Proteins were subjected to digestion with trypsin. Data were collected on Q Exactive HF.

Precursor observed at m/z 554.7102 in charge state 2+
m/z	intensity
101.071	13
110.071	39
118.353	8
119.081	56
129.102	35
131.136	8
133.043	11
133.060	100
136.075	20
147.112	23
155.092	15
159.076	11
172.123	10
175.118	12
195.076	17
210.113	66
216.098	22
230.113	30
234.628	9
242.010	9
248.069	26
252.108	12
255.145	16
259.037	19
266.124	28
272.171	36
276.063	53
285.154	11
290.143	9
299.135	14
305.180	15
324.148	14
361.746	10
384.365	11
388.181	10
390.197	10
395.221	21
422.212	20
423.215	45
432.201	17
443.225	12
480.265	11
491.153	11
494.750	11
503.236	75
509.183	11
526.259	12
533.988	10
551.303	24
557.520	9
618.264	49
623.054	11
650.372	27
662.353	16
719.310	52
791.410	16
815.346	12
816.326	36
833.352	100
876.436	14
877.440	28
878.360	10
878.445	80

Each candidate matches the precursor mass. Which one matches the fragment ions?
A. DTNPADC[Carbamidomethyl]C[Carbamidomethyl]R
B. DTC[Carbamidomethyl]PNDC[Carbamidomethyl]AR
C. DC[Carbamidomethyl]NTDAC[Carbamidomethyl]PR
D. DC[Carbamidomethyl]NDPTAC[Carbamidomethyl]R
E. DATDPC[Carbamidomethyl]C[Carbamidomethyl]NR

DC[Carbamidomethyl]NTDAC[Carbamidomethyl]PR, candidate C. How many b and y ions does each candidate match? 1 for A, 1 for B, 9 for C, 4 for D and 1 for E.

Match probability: 99%
Fragment matches:
175.118 y(1)
272.171 y(2)
432.201 y(3)
503.236 y(4)
618.264 y(5)
719.310 y(6)
833.352 y(7)
276.063 b(2)
491.153 b(4)
255.145 y(2)-NH3
815.346 y(7)-H2O
816.326 y(7)-NH3
248.069 a(2)
133.043 immonium C(cam)